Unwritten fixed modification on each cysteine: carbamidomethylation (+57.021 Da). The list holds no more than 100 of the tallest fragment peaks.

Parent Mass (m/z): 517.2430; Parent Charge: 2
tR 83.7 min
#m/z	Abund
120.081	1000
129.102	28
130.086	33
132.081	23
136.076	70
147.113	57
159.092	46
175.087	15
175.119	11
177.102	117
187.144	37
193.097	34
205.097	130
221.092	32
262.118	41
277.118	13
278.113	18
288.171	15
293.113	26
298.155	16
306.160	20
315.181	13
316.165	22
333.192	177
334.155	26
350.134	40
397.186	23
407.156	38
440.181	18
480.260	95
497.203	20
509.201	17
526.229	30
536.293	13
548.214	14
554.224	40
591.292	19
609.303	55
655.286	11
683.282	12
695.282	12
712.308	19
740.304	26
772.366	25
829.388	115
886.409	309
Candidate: FGGYEFWK 99%
PTMs: none
Molecular formula: C53H64N10O12
Monoisotopic mass: 1032.4705 Da
Error: +0.9 ppm
Intensity explained: 92%
Bonds covered: 7 of 7
Source protein: Probable phosphate transport protein mir1 (A0A0F7SRC9)
Observed mass: 1032.471 Da
Fragment assignments:
147.113 → y1
333.192 → y2
480.260 → y3
609.303 → y4
772.366 → y5
829.388 → y6
886.409 → y7
205.097 → b2
262.118 → b3
554.224 → b5
129.102 → y1-H2O
130.086 → y1-NH3
315.181 → y2-H2O
316.165 → y2-NH3
591.292 → y4-H2O
683.282 → b6-H2O
177.102 → a2
526.229 → a5
193.097 → internal GY-CO
221.092 → internal GY
277.118 → internal EF
278.113 → internal GGY
293.113 → internal YE
306.160 → internal FW-CO
334.155 → internal FW
350.134 → internal GYE
407.156 → internal GGYE
440.181 → internal YEF
497.203 → internal GYEF
120.081 → immonium F
136.076 → immonium Y
159.092 → immonium W

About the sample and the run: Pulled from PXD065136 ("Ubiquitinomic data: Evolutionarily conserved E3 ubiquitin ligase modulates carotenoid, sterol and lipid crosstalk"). Species: Phaffia rhodozyma. The sample: strain: CBS 6938; genotype: wild type; material: cells; time: 12 h culture; extract: K-ε-GG ubiquitin remnant peptide enrichment. Digestion protease: trypsin. Note that the data were acquired on Q Exactive HF-X with HCD fragmentation.